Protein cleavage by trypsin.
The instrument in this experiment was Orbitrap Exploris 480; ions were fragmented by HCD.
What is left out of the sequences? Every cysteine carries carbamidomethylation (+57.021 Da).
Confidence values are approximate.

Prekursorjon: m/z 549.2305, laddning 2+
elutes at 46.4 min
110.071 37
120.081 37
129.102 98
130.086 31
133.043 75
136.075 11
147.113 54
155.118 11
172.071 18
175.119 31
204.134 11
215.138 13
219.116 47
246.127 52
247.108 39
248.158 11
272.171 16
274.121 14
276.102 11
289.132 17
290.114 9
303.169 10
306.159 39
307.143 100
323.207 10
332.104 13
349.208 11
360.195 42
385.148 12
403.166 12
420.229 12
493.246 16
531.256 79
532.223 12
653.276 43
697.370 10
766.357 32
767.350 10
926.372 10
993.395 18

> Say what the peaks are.
y1 147.113 | y4 493.246 | y5 653.276 | y6 766.357 | y7 926.372 | b2 172.071 | b3 332.104 | y1-H2O 129.102 | y1-NH3 130.086 | Imm-C(cam) 133.043

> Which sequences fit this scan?
NGCLCCSVK
Est. probability: 99%

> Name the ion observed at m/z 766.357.
The m/z 766.357 peak is y6, meaning the last 6 residues (LCCSVK), charge 1+.

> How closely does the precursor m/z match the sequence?
Calculation gives m/z 549.2305, hence an error of +0.1 ppm.

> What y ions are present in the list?
y1, y4, y5, y6 and y7.